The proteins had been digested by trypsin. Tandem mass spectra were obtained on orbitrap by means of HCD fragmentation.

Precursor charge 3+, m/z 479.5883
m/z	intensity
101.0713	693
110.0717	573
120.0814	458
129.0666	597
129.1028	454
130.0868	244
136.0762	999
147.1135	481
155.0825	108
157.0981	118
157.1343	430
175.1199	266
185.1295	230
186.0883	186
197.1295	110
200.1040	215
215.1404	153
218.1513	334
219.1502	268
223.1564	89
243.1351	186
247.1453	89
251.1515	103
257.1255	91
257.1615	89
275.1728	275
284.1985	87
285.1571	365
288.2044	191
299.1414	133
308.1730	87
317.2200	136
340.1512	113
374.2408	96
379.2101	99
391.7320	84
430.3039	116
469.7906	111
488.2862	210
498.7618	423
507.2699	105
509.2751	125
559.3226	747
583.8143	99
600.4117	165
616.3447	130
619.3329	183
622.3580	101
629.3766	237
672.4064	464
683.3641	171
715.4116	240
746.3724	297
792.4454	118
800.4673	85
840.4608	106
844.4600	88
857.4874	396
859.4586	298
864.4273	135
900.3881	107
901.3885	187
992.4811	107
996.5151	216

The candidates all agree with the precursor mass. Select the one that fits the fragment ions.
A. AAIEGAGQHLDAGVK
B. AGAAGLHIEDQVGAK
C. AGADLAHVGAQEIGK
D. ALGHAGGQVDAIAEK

Best fit: B
b and y ions that find a matching peak: 3 for A, 13 for B, 6 for C and 5 for D.

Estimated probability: 0.99
Labelled peaks: {"y(1) +K": 147.1135, "y(2) +A": 218.1513, "y(3) +G": 275.1728, "y(4) +V": 374.2408, "y(7) +EDQ": 746.3724, "y(8) +I": 859.4586, "y(9) +H": 996.5151, "y(9)²⁺": 498.7618, "y(11)²⁺ +GL": 583.8143, "y(12)²⁺ +A": 619.3329, "y(14)²⁺ +GA": 683.3641, "b(2) +AG": 129.0666, "b(3) +A": 200.1040, "y(1)-H2O": 129.1028, "y(1)-NH3": 130.0868, "y(3)-H2O": 257.1615, "a(2)": 101.0713, "internal-GAAG": 257.1255, "internal-QVG": 285.1571, "internal-GLH": 308.1730, "internal-AGLH": 379.2101, "imm. H": 110.0717}